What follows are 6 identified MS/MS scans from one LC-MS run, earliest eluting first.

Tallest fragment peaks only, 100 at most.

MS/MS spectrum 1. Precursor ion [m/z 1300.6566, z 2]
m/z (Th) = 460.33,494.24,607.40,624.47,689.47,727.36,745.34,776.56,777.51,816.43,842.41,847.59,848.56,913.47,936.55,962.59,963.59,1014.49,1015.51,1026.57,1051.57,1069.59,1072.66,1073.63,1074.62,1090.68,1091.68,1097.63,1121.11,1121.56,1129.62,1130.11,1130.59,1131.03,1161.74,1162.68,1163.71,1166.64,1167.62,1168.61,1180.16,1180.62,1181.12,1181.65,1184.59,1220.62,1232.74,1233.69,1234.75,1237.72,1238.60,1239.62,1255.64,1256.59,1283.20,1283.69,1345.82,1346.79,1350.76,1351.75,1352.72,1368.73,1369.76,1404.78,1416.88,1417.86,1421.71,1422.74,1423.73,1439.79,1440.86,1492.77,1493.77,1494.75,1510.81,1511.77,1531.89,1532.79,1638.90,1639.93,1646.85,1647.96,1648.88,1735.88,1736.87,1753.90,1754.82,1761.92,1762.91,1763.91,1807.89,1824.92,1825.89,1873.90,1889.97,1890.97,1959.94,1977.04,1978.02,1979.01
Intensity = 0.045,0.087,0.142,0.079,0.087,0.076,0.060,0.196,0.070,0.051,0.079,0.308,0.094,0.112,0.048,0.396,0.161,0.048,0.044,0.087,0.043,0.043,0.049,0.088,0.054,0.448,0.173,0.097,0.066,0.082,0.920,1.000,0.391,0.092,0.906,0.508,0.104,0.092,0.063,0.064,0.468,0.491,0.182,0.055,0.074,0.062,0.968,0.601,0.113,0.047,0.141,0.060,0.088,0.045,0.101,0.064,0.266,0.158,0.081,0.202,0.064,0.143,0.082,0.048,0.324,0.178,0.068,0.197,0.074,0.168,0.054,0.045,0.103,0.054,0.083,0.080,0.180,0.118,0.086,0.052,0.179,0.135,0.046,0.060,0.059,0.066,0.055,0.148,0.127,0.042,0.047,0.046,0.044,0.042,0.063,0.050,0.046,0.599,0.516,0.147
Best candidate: QITPAISQDDDALAAQDASTQSLIK
Probability: 99%
Mods: none; Matched intensity: 76%
Explained peaks: 1232.74 -> y12, 1129.62 -> y22++, 1161.74 -> y11, 1233.69 -> y12 13C, 1977.04 -> y19, 1978.02 -> y19 13C, 1162.68 -> y11 13C, 1180.16 -> y23++, 1090.68 -> y10, 962.59 -> y9, 1416.88 -> y14, 847.59 -> y8, 1345.82 -> y13, 1351.75 -> b13-NH3, 1422.74 -> b14-NH3, 776.56 -> y7, 1531.89 -> y15, 1646.85 -> y16, 1417.86 -> y14 13C, 1091.68 -> y10 13C, 1439.79 -> b14, 963.59 -> y9 13C, 1346.79 -> y13 13C, 1761.92 -> y17, 1368.73 -> b13, 607.40 -> b6-NH3, 1238.60 -> b12-NH3, 1647.96 -> y16 13C, 1762.91 -> y17 13C, 1532.79 -> y15 13C, 1493.77 -> b15-NH3, 848.56 -> y8 13C, 1166.64 -> b11-H2O, 1073.63 -> y10-NH3, 1255.64 -> b12, 689.47 -> y6, 494.24 -> b5-NH3, 1638.90 -> b16, 1510.81 -> b15, 1369.76 -> b13 13C, 1350.76 -> b13-H2O, 1511.77 -> b15 13C, 624.47 -> b6, 1423.73 -> b14-NH3 13C, 1184.59 -> b11, 777.51 -> y7 13C, 1421.71 -> b14-H2O, 1753.90 -> b17, 1352.72 -> b13-NH3 13C, 1889.97 -> y18, 1735.88 -> b17-H2O, 1239.62 -> b12-NH3 13C, 1754.82 -> b17 13C, 1074.62 -> y10-NH3 13C, 1440.86 -> b14 13C, 1494.75 -> b15-NH3 13C, 1639.93 -> b16 13C, 1890.97 -> y18 13C, 1072.66 -> y10-H2O, 936.55 -> b9-H2O, 1807.89 -> b18-NH3, 1237.72 -> b12-H2O, 1824.92 -> b18, 1959.94 -> y19-NH3, 1256.59 -> b12 13C, 1492.77 -> b15-H2O, 460.33 -> y4, 1825.89 -> b18 13C, 1069.59 -> b10, 1051.57 -> b10-H2O

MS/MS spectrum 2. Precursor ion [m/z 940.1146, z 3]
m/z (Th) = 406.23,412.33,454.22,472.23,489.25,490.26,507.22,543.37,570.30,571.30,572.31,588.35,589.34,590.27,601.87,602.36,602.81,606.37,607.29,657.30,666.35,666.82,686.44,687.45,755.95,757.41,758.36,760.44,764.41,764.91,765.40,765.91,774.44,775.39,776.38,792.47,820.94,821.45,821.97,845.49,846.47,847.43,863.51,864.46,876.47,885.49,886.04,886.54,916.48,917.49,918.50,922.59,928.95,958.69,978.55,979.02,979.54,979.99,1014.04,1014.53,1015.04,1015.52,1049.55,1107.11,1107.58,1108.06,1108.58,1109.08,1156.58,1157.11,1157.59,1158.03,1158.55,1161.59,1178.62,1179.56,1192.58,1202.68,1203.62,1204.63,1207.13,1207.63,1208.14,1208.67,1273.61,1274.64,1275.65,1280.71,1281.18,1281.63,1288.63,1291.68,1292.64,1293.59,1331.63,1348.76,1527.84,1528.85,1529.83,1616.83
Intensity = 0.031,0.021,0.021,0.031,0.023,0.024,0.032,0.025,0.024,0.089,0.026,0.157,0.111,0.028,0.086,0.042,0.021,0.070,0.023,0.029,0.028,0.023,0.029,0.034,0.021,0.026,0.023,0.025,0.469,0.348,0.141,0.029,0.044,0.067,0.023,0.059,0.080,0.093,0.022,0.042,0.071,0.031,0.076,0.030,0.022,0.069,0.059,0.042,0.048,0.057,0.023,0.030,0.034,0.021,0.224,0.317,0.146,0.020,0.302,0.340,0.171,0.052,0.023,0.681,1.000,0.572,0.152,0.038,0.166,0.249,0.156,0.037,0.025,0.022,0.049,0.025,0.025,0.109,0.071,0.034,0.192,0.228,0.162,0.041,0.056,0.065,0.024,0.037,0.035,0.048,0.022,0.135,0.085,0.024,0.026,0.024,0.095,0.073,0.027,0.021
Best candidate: SGNFTVWAADEIPVEPTEDNPHPAPK
Probability: 99%
Mods: none; Matched intensity: 43%
Explained peaks: 1107.11 -> y20++, 764.41 -> y14++, 1014.04 -> y19++, 978.55 -> y18++, 1207.13 -> y22++, 1156.58 -> y21++, 588.35 -> b6-H2O, 1291.68 -> b12, 1202.68 -> y11, 1527.84 -> y14, 601.87 -> y11++, 1292.64 -> b12 13C, 820.94 -> y15++, 863.51 -> b8, 1528.85 -> y14 13C, 1203.62 -> y11 13C, 846.47 -> b8-NH3, 606.37 -> b6, 885.49 -> y16++, 775.39 -> b7-NH3, 1274.64 -> b12-NH3, 792.47 -> b7, 917.49 -> b9-NH3, 1178.62 -> b11, 916.48 -> b9-H2O, 774.44 -> b7-H2O, 845.49 -> b8-H2O, 1280.71 -> y23++, 507.22 -> b5, 406.23 -> b4, 847.43 -> b8-NH3 13C, 864.46 -> b8 13C, 1331.63 -> y12, 760.44 -> y7, 1179.56 -> b11 13C, 1275.65 -> b12-NH3 13C, 490.26 -> b5-NH3, 607.29 -> b6 13C, 776.38 -> b7-NH3 13C, 1049.55 -> b10, 918.50 -> b9-NH3 13C, 489.25 -> b5-H2O, 1161.59 -> b11-NH3, 1616.83 -> b15, 412.33 -> y4

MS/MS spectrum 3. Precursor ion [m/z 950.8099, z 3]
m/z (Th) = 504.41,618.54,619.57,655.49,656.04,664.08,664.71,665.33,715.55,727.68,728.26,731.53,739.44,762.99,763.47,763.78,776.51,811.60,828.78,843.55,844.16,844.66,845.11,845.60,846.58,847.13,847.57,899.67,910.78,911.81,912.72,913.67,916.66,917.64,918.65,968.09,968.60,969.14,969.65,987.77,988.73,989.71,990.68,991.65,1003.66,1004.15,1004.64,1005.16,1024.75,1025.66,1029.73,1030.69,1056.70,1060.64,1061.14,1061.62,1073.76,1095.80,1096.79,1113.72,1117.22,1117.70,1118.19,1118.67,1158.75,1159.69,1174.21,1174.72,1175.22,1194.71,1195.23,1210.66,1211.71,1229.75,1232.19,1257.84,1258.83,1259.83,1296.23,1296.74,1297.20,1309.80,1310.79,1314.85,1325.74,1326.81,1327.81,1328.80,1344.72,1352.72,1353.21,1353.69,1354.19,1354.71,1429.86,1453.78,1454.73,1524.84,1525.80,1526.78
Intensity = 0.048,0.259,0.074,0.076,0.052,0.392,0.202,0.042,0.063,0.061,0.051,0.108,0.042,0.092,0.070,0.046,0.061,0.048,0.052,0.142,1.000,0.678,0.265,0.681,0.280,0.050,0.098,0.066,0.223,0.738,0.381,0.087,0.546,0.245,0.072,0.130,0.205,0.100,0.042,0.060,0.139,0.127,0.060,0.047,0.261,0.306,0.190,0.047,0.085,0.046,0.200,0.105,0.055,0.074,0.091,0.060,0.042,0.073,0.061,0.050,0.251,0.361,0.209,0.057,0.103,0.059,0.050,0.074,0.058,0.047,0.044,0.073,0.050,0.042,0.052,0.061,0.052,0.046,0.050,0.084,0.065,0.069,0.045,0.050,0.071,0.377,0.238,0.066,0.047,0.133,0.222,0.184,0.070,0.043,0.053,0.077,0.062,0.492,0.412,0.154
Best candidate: AVEYYIDDQIDKAPAELANINDELK
Probability: 99%
Mods: none; Matched intensity: 45%
Explained peaks: 911.81 -> b16++, 845.60 -> y7, 916.66 -> y8, 1524.84 -> b13, 664.08 -> y12++, 1326.81 -> y12, 846.58 -> y7 13C, 1003.66 -> b18++, 618.54 -> y5, 1117.22 -> b20++, 917.64 -> y8 13C, 1327.81 -> y12 13C, 1029.73 -> y9, 1352.72 -> b24++, 968.09 -> b17++, 731.53 -> y6, 1030.69 -> y9 13C, 1158.75 -> y10, 762.99 -> b13++, 1453.78 -> b12, 619.57 -> y5 13C, 1060.64 -> b19++, 1210.66 -> b10, 1325.74 -> b11, 1454.73 -> b12 13C, 727.68 -> b12++, 1159.69 -> y10 13C, 1056.70 -> y19++, 1174.21 -> b21++, 847.13 -> b15++, 1296.23 -> b23++, 504.41 -> y4, 811.60 -> b14++, 1194.71 -> y21++, 1229.75 -> y11, 739.44 -> b6

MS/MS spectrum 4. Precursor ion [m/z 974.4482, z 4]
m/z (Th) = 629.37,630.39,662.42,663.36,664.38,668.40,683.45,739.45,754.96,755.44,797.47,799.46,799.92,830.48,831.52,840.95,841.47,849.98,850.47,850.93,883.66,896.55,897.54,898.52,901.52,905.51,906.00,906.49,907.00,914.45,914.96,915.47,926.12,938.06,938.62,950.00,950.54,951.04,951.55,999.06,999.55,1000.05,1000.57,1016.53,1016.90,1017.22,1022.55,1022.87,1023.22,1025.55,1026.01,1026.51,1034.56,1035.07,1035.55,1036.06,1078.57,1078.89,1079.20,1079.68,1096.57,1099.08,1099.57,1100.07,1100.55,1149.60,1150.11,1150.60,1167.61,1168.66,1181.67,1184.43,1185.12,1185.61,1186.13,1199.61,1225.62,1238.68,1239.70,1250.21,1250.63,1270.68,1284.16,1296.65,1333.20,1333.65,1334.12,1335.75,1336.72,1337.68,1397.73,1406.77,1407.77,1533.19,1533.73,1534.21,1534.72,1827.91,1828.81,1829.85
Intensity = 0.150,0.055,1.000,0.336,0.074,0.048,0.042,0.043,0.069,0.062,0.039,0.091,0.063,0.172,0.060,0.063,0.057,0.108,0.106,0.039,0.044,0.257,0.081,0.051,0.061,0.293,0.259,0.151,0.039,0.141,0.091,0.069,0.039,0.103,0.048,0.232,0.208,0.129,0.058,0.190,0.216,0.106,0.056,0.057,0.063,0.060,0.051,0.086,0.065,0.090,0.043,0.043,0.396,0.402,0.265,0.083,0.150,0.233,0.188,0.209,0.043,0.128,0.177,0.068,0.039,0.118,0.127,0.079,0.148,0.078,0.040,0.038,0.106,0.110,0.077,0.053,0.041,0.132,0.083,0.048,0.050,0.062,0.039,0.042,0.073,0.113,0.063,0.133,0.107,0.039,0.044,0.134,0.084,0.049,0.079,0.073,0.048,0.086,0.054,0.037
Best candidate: VAEEEAPAVEAEATEATEAPVEEAAAVEAEAPADAEKAE
Probability: 90%
Mods: none; Matched intensity: 35%
Explained peaks: 662.42 -> y6, 1034.56 -> y21++, 663.36 -> y6 13C, 896.55 -> b9, 950.00 -> b19++, 830.48 -> y8, 1078.57 -> b11-H2O, 629.37 -> b6, 1335.75 -> y27++, 1099.08 -> y22++, 1149.60 -> y23++, 1185.12 -> y24++, 1025.55 -> b10, 1827.91 -> b18, 897.54 -> b9 13C, 1333.20 -> b27++, 901.52 -> y9, 831.52 -> y8 13C, 630.39 -> b6 13C, 1828.81 -> b18 13C, 1096.57 -> b11, 1296.65 -> b13, 1225.62 -> b12, 797.47 -> b8

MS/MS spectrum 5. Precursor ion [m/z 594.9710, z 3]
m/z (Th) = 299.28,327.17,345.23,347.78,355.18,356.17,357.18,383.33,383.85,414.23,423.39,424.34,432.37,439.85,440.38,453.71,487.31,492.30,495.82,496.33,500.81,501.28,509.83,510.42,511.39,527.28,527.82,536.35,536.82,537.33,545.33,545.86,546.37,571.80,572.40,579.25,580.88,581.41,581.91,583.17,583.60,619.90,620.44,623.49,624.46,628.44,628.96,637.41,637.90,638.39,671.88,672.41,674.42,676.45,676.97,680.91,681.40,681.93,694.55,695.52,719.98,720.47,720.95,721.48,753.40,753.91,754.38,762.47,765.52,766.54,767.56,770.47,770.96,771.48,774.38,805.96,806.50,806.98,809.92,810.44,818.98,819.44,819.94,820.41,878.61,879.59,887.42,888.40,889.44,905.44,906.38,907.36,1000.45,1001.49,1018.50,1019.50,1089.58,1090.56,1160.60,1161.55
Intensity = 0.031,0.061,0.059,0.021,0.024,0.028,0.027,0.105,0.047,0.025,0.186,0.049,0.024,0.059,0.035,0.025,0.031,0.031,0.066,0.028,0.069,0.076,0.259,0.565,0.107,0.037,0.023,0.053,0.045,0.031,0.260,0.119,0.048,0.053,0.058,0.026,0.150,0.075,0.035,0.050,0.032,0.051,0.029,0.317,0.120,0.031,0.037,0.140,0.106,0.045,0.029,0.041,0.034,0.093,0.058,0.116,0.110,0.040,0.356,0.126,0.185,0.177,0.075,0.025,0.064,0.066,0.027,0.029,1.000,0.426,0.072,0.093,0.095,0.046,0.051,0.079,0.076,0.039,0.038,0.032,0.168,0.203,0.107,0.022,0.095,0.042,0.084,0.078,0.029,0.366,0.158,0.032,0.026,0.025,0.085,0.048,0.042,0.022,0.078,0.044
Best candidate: GDATSLDNMIAALSYIK
Probability: 99%
Mods: none; Matched intensity: 66%
Explained peaks: 765.52 -> y7, 510.42 -> y4, 766.54 -> y7 13C, 905.44 -> b9, 694.55 -> y6, 623.49 -> y5, 545.33 -> b6, 509.83 -> b10++, 423.39 -> y3, 719.98 -> y13++, 818.98 -> b16++, 906.38 -> b9 13C, 580.88 -> b12++, 637.41 -> b13++, 695.52 -> y6 13C, 624.46 -> y5 13C, 680.91 -> b14++, 511.39 -> y4 13C, 383.33 -> y7++, 878.61 -> y8, 770.47 -> y14++, 676.45 -> y12++ or y6-H2O, 1018.50 -> b10, 887.42 -> b9-H2O, 1160.60 -> b12, 327.17 -> b4-H2O, 345.23 -> b4, 439.85 -> y8++, 774.38 -> b8, 619.90 -> y11++, 424.34 -> y3 13C, 1019.50 -> b10 13C, 1161.55 -> b12 13C, 1089.58 -> b11, 879.59 -> y8 13C, 527.28 -> b6-H2O, 414.23 -> b5-H2O, 1090.56 -> b11 13C

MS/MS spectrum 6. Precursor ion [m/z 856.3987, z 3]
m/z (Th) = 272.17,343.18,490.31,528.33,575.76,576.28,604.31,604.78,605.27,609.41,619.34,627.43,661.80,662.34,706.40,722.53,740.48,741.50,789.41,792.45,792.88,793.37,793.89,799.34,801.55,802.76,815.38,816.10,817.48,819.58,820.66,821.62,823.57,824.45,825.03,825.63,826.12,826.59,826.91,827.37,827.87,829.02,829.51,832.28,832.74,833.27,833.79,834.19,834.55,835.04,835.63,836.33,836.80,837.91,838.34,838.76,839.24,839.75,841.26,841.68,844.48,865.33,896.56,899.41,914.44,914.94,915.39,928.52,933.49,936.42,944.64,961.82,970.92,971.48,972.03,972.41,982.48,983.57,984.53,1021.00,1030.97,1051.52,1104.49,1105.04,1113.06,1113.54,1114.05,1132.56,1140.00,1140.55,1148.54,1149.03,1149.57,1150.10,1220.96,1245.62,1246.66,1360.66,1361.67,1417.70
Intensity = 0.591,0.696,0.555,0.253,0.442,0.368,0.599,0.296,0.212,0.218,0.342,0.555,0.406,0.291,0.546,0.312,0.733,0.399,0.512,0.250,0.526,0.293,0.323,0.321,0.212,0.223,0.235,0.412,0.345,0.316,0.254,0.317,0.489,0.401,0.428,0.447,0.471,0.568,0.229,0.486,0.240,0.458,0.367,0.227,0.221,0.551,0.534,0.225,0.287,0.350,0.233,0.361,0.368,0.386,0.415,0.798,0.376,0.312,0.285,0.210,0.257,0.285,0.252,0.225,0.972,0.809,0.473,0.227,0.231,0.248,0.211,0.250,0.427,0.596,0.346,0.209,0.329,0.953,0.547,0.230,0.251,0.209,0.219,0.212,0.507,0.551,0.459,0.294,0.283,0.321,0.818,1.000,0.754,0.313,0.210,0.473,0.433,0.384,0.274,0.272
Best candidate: ATILEVINEC[+45.9877]IDGPAEM[+15.9949]SEFAPR
Probability: 90%
Explained peaks: 914.44 -> y16++, 983.57 -> b9, 1148.54 -> b21++, 740.48 -> b7, 343.18 -> y3, 604.31 -> y11++, 272.17 -> y2, 490.31 -> y4, 627.43 -> b6, 984.53 -> b9 13C, 706.40 -> y6, 792.88 -> y14++, 1113.06 -> b20++, 1245.62 -> b11, 1246.66 -> b11 13C, 970.92 -> y17++, 661.80 -> y12++, 741.50 -> b7 13C, 1360.66 -> b12, 619.34 -> y5, 982.48 -> y8, 1132.56 -> b10 or y10-H2O, 1361.67 -> b12 13C, 1417.70 -> b13, 528.33 -> b5, 609.41 -> b6-H2O

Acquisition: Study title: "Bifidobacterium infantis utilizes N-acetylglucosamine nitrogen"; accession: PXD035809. Organisms in this study: Bifidobacterium longum subsp. infantis and Bifidobacterium longum subsp. infantis ATCC 15697 = JCM 1222 = DSM 20088. Mid-exponential cell pellets, PBS-washed, lysed in SDS and sonicated; S-Trap reduction, alkylation and trypsin digestion; ZipTip C18 cleanup; Easy-nLC 1000 nanoLC on Orbitrap Fusion, label-free, PEAKS search with 15N as a variable modification. Experimental condition: strain: ATCC 15697 (UMA 272); material: cells; medium: modified MRS with L-cysteine 0.03% only; time: mid-exponential phase. Enzyme: trypsin. Instrument for these spectra: Orbitrap Fusion. Fragment m/z values are accurate only to about 0.5.